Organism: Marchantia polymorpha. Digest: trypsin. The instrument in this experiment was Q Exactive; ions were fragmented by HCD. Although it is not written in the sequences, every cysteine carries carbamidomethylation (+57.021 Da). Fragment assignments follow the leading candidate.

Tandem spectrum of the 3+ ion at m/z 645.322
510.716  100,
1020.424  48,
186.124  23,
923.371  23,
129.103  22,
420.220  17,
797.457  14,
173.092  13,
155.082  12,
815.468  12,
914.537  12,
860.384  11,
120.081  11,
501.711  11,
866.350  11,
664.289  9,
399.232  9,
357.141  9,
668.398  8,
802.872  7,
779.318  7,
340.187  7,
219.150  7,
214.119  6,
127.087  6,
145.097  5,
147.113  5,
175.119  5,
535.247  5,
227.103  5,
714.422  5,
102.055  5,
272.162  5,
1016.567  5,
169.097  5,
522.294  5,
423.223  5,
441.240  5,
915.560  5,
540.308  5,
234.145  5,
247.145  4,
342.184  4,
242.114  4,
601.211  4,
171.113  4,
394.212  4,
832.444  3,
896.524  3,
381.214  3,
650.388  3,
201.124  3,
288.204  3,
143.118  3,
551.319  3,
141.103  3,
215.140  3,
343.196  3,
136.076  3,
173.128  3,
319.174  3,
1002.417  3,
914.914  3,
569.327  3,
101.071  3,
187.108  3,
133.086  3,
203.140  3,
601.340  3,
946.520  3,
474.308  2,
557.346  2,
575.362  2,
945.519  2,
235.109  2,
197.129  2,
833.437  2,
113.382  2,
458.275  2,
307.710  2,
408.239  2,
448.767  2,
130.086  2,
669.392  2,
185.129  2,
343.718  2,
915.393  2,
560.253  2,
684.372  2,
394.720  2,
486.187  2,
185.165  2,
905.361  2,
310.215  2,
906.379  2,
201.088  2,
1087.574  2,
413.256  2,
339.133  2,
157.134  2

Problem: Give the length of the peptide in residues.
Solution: It contains 18 residues.

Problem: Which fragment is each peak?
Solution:
102.06	imm E
120.08	imm F
127.09	PG-CO internal
155.08	PG internal
173.13	TV-CO internal
175.12	y1
197.13	VP internal
201.12	TV internal
215.14	IT internal
219.15	a2
227.10	PE internal
242.11	PGS internal
247.15	b2
319.17	y3
340.19	PEI internal
357.14	PGSD internal
399.23	b7-H2O++
408.24	b7++
420.22	y4
448.77	b8-H2O++
486.19	PGSDE internal
501.71	y10-H2O++
510.72	y10++
535.25	y5
540.31	PEITV internal
560.25	y11++
601.21	PGSDED internal
601.34	b5
664.29	y6
714.42	b6
779.32	y7
797.46	b7-H2O
815.47	b7
866.35	y8
896.52	b8-H2O
905.36	y9-H2O
914.54	b8
923.37	y9
1002.42	y10-H2O
1020.42	y10

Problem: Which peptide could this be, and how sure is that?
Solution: FVKPEITVPGSDEDTGSR
Est. probability: 0.99

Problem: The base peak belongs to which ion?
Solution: The peak at m/z 510.716 is y10++: the last 10 residues (PGSDEDTGSR), charge 2+.

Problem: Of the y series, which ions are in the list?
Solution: y1, y3, y4, y5, y6, y7, y8, y9, y10 and y11.

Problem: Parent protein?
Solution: Uncharacterized protein (AXG93_441s1190, A0A176W2S6), residues 464 to 481; it is shared, with other genes numbering 1.